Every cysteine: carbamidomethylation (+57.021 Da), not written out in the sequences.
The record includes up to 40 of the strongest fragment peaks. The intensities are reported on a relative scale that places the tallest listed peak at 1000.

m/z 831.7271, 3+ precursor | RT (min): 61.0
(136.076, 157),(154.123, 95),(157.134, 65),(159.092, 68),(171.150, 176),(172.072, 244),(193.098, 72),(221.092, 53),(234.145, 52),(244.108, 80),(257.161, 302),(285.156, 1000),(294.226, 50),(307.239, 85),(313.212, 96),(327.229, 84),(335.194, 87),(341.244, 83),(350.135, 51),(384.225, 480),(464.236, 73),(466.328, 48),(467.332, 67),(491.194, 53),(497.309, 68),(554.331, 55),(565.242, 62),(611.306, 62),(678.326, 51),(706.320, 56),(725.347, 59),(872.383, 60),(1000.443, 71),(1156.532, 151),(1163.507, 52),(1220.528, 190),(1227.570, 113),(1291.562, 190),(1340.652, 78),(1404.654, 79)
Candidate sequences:
1. [Carbamyl]-GALVLGYEGWLAGYQM[Oxidation]NFETSK [fairly high, 90%]
Modifications: carbamylation on the N-terminus and oxidation on M16 | Matched intensity: 77% | Bonds covered: 16 of 21 | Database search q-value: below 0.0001 | Protein match: Non-selective voltage-gated ion channel VDAC1 (Vdac1, Q60932) | Protein positions: 153-174 | Protein's organism: Mus musculus | Precursor neutral mass: 2492.159 Da
Peak labels:
(136.076, 157) <immonium Y>,(154.123, 95) <unassigned>,(157.134, 65) <unassigned>,(159.092, 68) <unassigned>,(171.150, 176) <unassigned>,(172.072, 244) <b2>,(193.098, 72) <internal GY-CO>,(221.092, 53) <internal GY>,(234.145, 52) <y2>,(244.108, 80) <internal GW>,(257.161, 302) <a3>,(285.156, 1000) <b3>,(294.226, 50) <unassigned>,(307.239, 85) <unassigned>,(313.212, 96) <unassigned>,(327.229, 84) <unassigned>,(335.194, 87) <y3>,(341.244, 83) <unassigned>,(350.135, 51) <internal GYE>,(384.225, 480) <b4>,(464.236, 73) <y4>,(466.328, 48) <unassigned>,(467.332, 67) <unassigned>,(491.194, 53) <unassigned>,(497.309, 68) <b5>,(554.331, 55) <b6>,(565.242, 62) <unassigned>,(611.306, 62) <y5>,(678.326, 51) <unassigned>,(706.320, 56) <unassigned>,(725.347, 59) <y6>,(872.383, 60) <y7>,(1000.443, 71) <y8>,(1156.532, 151) <y10-CH4SO>,(1163.507, 52) <y9>,(1220.528, 190) <y10>,(1227.570, 113) <y11-CH4SO>,(1291.562, 190) <y11>,(1340.652, 78) <y12-CH4SO>,(1404.654, 79) <y12>

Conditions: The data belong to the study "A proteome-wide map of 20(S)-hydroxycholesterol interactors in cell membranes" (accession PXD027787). This sample is of Mus musculus origin. Sample details: strain: NIH3T3; material: cell lysate; extract: biotinylated 20(S)-hydroxycholesterol probe pulldown. Protease: trypsin. Tandem mass spectra were obtained by HCD.